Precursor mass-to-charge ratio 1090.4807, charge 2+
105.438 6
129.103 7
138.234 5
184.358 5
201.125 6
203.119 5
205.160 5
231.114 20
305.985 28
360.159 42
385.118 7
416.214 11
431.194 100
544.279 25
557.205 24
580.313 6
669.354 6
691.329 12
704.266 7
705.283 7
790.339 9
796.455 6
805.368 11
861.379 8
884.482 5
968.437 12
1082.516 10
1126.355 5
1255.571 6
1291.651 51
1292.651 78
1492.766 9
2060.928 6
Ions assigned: 431.19 is b(4); 360.16 is b(3); 544.28 is b(5); 231.11 is b(2); 790.34 is b(7); 861.38 is b(8); 203.12 is a(2)
Rank 1: (+26.02)-FGEALMDAYELEESQKM(+15.99)F [0.40] / something else [0.60]
Neutral mass: 2178.947 Da

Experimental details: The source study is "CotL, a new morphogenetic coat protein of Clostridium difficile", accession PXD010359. The sample was sourced from Clostridioides difficile 630. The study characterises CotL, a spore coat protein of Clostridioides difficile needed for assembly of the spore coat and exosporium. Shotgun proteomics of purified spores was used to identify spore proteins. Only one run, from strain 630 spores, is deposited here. Recorded for this sample: strain: 630; material: spores; extract: total spore proteins, urea 8 M. The digestion used trypsin. Acquisition details: instrument Q Exactive HF, fragmentation HCD.